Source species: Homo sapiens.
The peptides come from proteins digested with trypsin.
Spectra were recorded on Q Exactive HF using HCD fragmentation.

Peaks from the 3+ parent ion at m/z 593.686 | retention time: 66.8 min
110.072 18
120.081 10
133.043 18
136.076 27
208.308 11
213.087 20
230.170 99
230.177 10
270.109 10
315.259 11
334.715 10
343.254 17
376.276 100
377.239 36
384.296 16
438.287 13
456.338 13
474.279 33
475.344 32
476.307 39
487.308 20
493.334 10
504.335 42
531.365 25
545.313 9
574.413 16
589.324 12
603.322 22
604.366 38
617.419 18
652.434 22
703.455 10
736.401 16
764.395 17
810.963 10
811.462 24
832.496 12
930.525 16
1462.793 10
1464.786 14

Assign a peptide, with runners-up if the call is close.
1. (+229.16)-LIGRYDEEVVK(+229.16), 99%

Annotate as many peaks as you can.
136.08 Imm-Y | 230.17 tag ion | 315.26 a1 | 343.25 b1 | 376.28 y1 | 456.34 b2 | 474.28 b6++ | 475.34 y2 | 574.41 y3 | 603.32 b8++ | 652.43 b4-NH3 | 703.46 y4 | 832.50 y5 | 930.53 b6-NH3

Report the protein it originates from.
C-Jun-amino-terminal kinase-interacting protein 4 (SPAG9, O60271), residues 38 to 48.

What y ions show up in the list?
y1, y2, y3, y4 and y5.

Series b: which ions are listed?
b1, b2, b6 and b8.